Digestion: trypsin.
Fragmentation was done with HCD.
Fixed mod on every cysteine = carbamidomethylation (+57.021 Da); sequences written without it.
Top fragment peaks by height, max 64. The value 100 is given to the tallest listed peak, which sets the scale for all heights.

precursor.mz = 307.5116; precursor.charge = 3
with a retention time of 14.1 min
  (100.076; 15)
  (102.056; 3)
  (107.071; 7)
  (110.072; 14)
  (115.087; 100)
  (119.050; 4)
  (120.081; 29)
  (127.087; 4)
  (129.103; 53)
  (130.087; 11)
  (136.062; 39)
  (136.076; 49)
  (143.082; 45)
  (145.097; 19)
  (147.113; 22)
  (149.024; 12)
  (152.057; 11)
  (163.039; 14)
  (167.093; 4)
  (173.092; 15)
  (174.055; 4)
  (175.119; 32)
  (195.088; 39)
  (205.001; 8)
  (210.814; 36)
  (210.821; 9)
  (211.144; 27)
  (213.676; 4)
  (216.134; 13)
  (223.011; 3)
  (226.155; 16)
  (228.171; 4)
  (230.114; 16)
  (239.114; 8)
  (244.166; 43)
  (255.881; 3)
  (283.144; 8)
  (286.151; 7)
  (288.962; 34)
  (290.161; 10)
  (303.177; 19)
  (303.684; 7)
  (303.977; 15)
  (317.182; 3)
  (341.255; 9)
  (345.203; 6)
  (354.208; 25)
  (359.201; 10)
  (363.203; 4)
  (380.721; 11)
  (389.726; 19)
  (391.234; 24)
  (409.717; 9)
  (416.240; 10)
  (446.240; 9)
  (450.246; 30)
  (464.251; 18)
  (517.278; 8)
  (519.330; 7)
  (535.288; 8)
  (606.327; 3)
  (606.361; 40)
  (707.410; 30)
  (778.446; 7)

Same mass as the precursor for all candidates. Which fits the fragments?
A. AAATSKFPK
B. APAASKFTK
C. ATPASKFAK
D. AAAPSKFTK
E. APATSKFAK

Pick A, AAATSKFPK.

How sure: 0.99
Fragment ions:
* 115.087 = a2
* 120.081 = imm(F)
* 129.103 = y1-18
* 130.087 = y1-17
* 143.082 = b2
* 147.113 = y1
* 226.155 = y2-18
* 244.166 = y2
* 303.684 = y5^2
* 317.182 = internal-TSK
* 345.203 = y6-18^2
* 354.208 = y6^2
* 363.203 = internal-SKF
* 380.721 = y7-18^2
* 389.726 = y7^2
* 391.234 = y3
* 416.240 = y8-18^2
* 464.251 = internal-TSKF
* 519.330 = y4
* 606.361 = y5
* 707.410 = y6
* 778.446 = y7